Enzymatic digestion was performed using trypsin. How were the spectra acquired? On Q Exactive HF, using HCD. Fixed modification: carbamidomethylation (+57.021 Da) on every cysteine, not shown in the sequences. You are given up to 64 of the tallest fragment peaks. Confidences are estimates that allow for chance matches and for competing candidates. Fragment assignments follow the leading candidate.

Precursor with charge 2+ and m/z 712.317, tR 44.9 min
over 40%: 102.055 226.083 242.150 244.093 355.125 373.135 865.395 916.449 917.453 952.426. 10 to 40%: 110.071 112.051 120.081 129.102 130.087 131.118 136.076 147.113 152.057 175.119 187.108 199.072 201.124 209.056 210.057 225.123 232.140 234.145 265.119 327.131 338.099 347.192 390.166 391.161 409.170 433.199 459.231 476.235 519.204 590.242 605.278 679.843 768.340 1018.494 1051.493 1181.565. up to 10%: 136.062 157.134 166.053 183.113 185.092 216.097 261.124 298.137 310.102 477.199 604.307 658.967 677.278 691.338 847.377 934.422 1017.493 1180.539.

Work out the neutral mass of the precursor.
The calculation (m/z − 1.00728) × 2 returns 1422.619 Da.

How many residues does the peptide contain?
Residues: 12.

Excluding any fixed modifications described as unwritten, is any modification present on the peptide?
No, none to report.

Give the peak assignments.
a1 102.06
y1-H2O 129.10
y1-NH3 130.09
Imm-Y 136.08
y1 147.11
internal SP 185.09
internal VS 187.11
a2 216.10
b2-H2O 226.08
b2 244.09
internal PY 261.12
y3 347.19
b3-H2O 355.13
b3 373.14
internal PYE 390.17
y7++ 433.20
y4 476.24
internal SPYE 477.20
internal PYEE 519.20
internal PYEEA 590.24
y5 605.28
y6 768.34
y7-H2O 847.38
y7 865.40
y8-H2O 934.42
y8 952.43
y9 1051.49
y10 1180.54

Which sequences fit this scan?
ENEVSPYEEAEK (prob. 0.99)

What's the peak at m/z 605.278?
What appears at m/z 605.278 is y5, namely the last 5 residues (EEAEK), charge 1+.

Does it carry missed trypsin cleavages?
Count: 0.

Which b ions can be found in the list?
b2 and b3.

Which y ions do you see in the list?
y1, y3, y4, y5, y6, y7, y8, y9 and y10.